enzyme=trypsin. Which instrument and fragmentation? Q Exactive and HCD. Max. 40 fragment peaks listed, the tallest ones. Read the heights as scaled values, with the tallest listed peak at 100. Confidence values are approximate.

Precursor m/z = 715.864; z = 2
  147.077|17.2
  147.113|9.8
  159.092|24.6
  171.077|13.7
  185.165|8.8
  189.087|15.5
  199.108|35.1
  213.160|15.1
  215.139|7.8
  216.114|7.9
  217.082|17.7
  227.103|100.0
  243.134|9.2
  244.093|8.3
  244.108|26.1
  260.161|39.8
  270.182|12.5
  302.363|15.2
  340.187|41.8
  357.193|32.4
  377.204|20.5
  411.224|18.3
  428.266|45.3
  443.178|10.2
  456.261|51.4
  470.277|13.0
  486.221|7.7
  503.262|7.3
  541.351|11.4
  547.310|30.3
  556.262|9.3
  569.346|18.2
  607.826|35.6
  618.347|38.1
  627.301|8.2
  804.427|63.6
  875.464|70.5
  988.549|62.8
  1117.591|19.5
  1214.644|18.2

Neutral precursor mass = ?
Neutral mass = 2 × (m/z − 1.00728) = 1429.713 Da.

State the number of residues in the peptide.
Peptide length = 13 residues.

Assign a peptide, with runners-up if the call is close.
TDPELAWAGLTEK
Assignment confidence: very high

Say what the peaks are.
147.113 y1; 159.092 imm W; 189.087 a2; 199.108 int(PE-CO); 215.139 int(LT); 217.082 b2; 227.103 int(PE); 243.134 int(EL); 340.187 int(PEL); 377.204 y3; 411.224 int(PELA); 443.178 b4; 547.310 y5; 556.262 b5; 607.826 y11^2+; 618.347 y6; 627.301 b6; 804.427 y7; 875.464 y8; 988.549 y9; 1117.591 y10; 1214.644 y11